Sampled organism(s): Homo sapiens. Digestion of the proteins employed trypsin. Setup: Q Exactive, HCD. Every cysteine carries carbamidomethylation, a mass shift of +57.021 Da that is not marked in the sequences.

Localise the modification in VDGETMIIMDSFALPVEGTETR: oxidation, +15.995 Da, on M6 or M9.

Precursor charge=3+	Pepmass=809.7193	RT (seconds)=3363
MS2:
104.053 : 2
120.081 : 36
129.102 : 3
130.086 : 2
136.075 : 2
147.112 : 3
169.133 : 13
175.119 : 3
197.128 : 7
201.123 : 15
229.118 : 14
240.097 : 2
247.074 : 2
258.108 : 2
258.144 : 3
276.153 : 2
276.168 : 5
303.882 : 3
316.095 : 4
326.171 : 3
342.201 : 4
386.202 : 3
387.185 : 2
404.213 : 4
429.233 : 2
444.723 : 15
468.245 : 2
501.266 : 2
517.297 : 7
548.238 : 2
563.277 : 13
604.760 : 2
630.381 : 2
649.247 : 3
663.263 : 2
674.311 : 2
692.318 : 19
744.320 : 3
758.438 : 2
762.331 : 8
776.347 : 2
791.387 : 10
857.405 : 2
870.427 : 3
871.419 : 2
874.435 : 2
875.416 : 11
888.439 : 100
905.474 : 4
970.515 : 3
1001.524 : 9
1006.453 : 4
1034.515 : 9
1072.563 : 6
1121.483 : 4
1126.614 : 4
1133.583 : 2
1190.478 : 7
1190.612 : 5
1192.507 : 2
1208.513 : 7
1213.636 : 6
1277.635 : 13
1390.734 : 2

b6 at 649.247, b7 at 762.331 and b8 at 875.416 can be explained by M6 but not by M9. The site is M6, and the peptide is written VDGETM[+15.9949]IIMDSFALPVEGTETR.

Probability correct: 99%
Fragment matches: 104.053 imm M; 120.081 imm F; 169.133 int(PV-28); 175.119 y1; 197.128 int(PV); 201.123 int(VE-28); 229.118 int(VE); 247.074 int(MD); 276.168 y2; 326.171 int(PVE); 387.185 int(VEGT); 444.723 y8^2; 501.266 y9^2; 563.277 y5; 649.247 b6; 674.311 y6-18; 692.318 y6; 744.320 b7-18; 762.331 b7; 791.387 y7; 857.405 b8-18; 870.427 y8-18; 871.419 y8-17; 875.416 b8; 888.439 y8; 1001.524 y9; 1006.453 b9; 1072.563 y10; 1121.483 b10; 1208.513 b11